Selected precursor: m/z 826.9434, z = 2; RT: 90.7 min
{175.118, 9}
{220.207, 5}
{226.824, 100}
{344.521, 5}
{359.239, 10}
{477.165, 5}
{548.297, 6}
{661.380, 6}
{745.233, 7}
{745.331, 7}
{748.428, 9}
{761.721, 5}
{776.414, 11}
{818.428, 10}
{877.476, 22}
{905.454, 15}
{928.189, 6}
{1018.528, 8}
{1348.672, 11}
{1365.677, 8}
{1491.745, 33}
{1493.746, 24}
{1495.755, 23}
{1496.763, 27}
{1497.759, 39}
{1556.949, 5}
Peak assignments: 175.118 y1 +R | 359.239 y3 +AL | 748.428 y6 +IFE | 877.476 y7 +E | 548.297 b2 +[TMTpro]-NE | 661.380 b3 +L | 776.414 b4 +D | 905.454 b5 +E | 1018.528 b6 +I | 1365.677 b9 +FEA | 818.428 precursor-NH3 2+
Best candidate: [TMTpro]-NELDEIFEALR (prob. 0.99)
Formula: C67[13C]7H118N16[15N]2O24; Monoisotopic mass: 1651.8742 Da; Stretches of unproven order: N1-E2, F7-E8

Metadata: The biological source of the sample is Bdellovibrio bacteriovorus HD100. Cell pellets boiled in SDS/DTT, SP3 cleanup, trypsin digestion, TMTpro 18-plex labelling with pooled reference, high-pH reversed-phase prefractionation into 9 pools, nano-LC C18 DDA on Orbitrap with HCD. Conditions of this sample: strain: HD100 and K-12 MG1655; material: cell pellet; genotype: wild type; medium: Ca/HEPES buffer. The peptides result from digestion with trypsin. The spectra were recorded on Orbitrap Fusion Lumos.